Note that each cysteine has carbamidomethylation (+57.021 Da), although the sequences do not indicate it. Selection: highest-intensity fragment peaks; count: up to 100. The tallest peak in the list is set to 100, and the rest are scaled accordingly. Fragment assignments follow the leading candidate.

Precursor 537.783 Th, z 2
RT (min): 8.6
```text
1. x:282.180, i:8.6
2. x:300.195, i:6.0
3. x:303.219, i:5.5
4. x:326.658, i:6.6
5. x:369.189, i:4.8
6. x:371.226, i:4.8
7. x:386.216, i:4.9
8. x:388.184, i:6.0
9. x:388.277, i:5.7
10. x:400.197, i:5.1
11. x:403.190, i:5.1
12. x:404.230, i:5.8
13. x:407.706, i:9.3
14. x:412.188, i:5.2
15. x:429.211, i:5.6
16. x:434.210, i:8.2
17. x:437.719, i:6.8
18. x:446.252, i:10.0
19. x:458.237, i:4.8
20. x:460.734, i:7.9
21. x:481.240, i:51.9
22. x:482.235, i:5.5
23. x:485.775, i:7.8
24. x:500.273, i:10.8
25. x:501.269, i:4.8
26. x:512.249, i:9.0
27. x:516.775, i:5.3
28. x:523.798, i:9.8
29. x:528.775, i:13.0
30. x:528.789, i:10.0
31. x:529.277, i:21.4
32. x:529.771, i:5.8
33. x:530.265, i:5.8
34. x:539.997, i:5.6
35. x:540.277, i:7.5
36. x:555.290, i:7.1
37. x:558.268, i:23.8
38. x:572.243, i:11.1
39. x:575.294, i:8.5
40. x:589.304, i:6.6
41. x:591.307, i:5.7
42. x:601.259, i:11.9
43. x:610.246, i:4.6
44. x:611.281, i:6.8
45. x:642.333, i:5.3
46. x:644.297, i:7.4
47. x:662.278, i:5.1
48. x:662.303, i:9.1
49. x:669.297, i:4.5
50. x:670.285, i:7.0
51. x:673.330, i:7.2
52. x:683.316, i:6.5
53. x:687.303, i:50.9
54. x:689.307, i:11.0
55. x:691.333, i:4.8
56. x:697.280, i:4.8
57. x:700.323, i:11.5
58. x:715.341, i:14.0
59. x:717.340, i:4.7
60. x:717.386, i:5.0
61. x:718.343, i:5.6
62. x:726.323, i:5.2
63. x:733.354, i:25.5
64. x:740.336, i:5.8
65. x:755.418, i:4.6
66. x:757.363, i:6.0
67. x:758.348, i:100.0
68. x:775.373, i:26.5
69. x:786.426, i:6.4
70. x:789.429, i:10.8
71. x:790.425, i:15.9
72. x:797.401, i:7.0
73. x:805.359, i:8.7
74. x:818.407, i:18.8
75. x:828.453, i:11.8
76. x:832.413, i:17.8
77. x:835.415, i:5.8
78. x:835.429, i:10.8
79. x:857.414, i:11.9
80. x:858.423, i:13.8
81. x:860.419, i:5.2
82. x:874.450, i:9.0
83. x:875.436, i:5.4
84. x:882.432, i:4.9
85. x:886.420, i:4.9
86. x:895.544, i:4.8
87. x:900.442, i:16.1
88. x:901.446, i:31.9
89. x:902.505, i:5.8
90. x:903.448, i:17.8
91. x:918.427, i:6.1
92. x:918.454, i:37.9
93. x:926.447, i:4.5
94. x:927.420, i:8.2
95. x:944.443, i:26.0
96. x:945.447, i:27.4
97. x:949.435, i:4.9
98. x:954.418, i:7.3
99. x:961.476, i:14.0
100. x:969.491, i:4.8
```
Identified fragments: 446.252 y(3)+ +RDR; 575.294 y(4)+ +E; 775.373 y(6)+ +AE; 388.184 y(6)++; 874.450 y(7)+ +V; 437.719 y(7)++; 961.476 y(8)+ +S; 481.240 y(8)++; 300.195 b(3)+ +LSV; 371.226 b(4)+ +A; 500.273 b(5)+ +E; 900.442 b(8)+ +ERD; 558.268 y(4)-NH3+; 687.303 y(5)-NH3+; 757.363 y(6)-H2O+; 758.348 y(6)-NH3+; 857.414 y(7)-NH3+; 429.211 y(7)-NH3++; 944.443 y(8)-NH3+; 282.180 b(3)-H2O+; 882.432 b(8)-H2O+; 528.775 prec-H2O++; 529.277 prec-NH3++; 945.447 y(8)-NH3+ 13C
Matches:
- LSVAEERDR (0.99)
Modified residues: none; Monoisotopic mass: 1073.5465 Da; Explained intensity: 42%; Precursor neutral mass: 1073.551 Da; Residues the ladder does not order: R7-D8

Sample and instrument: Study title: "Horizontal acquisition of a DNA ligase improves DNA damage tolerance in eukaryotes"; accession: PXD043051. Species sampled: Adineta vaga. Conditions of this sample: material: whole animal soluble protein extract. Proteins were subjected to digestion with trypsin. Which instrument? timsTOF Pro.